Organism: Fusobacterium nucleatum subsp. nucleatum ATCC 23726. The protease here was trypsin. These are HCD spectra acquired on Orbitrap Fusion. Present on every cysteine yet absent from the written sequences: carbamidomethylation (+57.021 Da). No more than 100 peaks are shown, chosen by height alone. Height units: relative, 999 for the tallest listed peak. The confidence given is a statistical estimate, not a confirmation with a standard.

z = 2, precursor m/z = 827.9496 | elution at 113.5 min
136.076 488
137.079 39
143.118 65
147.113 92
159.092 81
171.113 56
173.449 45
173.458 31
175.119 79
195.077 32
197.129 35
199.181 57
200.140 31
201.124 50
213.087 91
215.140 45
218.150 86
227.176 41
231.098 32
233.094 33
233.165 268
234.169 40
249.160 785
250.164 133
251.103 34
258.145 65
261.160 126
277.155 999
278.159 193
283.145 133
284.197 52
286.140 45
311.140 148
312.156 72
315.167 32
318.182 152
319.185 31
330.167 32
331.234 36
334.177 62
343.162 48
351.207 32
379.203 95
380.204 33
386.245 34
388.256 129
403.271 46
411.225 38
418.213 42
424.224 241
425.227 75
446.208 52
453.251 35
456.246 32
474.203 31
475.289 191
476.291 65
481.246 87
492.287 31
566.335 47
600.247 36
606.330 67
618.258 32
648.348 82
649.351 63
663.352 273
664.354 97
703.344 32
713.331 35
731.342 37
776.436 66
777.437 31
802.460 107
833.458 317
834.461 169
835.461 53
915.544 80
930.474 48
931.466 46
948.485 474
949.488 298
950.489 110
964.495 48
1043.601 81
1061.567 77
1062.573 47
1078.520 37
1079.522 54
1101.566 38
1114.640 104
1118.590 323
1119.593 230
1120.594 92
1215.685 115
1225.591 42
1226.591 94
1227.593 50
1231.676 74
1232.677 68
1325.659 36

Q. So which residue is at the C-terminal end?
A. The residue is lysine (K).

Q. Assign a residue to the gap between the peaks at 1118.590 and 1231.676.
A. Here the gap is 113.086, a match for leucine or isoleucine (L/I) with its residue mass of 113.084.

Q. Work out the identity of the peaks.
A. 147.113 is y(1) +K; 218.150 is y(2) +A; 331.234 is y(3) +L; 388.256 is y(4) +G; 475.289 is y(5) +S; 606.330 is y(6) +M; 663.352 is y(7) +G; 776.436 is y(8) +I; 833.458 is y(9) +G; 948.485 is y(10) +N[Deamidated]; 1061.567 is y(11) +I; 1118.590 is y(12) +G; 1231.676 is y(13) +I; 277.155 is b(2) +IY; 424.224 is b(3) +F; 200.140 is y(2)-H2O; 201.124 is y(2)-NH3; 930.474 is y(10)-H2O; 931.466 is y(10)-NH3; 1101.566 is y(12)-NH3; 249.160 is a(2); 143.118 is int(IG-CO); 171.113 is int(IG); 233.165 is int(FI-CO); 258.145 is int(SGL); 261.160 is int(FI); 283.145 is int(YF-CO); 284.197 is int(IGI); 286.140 is int(GIN[Deamidated]); 311.140 is int(YF); 318.182 is int(FIG); 343.162 is int(GIN[Deamidated]G); 481.246 is int(YFIG); 136.076 is imm. Y; 137.079 is imm. Y 13C; 234.169 is int(FI-CO) 13C; 250.164 is a(2) 13C; 278.159 is b(2) 13C; 319.185 is int(FIG) 13C; 425.227 is b(3) 13C; 476.291 is y(5) 13C; 664.354 is y(7) 13C; 777.437 is y(8) 13C; 834.461 is y(9) 13C; 835.461 is y(9) 13C2; 949.488 is y(10) 13C; 950.489 is y(10) 13C2; 1062.573 is y(11) 13C; 1119.593 is y(12) 13C; 1120.594 is y(12) 13C2; 1232.677 is y(13) 13C

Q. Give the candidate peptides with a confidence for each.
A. IYFIGIN[Deamidated]GIGMSGLAK - confident, 99%

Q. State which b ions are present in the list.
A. b2 and b3.

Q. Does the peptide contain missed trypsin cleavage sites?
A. Zero missed sites.

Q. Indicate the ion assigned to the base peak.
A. m/z 277.155 is labelled b(2), which refers to the first 2 residues (IY), charge 1+.

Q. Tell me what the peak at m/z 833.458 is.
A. m/z 833.458 represents y(9), namely the last 9 residues (GIGMSGLAK), charge 1+.